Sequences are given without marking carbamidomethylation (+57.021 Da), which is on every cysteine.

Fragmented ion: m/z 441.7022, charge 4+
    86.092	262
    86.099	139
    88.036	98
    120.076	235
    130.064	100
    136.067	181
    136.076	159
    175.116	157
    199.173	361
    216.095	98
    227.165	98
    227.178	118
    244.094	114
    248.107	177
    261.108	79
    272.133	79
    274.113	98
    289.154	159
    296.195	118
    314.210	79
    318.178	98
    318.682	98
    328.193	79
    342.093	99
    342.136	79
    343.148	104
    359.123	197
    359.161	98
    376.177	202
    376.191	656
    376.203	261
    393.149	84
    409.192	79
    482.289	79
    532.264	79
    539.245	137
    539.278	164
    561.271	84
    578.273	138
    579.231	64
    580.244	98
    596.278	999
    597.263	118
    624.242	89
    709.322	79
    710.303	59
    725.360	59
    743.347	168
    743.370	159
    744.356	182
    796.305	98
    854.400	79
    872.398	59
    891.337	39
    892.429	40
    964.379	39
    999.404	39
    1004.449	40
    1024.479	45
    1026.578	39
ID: LISWYDNEFGYSNR 0.99
Modified residues: none
Precursor error: -8.7 ppm
Matched intensity: 40%
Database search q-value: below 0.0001
Neutral mass: 1762.780 Da
Stretches of unproven order: W4-N7, G10-Y11, S12-N13
Peak assignments:
y5 596.28
y3 376.19
int. DNE 359.12
y6 743.35
imm(Y) 136.08
y1 175.12
imm(L/I) 86.10
y5-H2O 578.27
b2 227.18
b3-H2O 296.20
y3-NH3 359.16
y10-NH3 2+ 624.24
b3 314.21
y2-NH3 272.13
y7 872.40
b7 892.43
b8-NH3 1004.45

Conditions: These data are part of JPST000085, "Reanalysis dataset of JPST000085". Biological source: Homo sapiens. Sample details: strain: 585A1 induced pluripotent stem cell line; material: cells. Protease for the digest: trypsin. The spectra were recorded on TripleTOF 5600.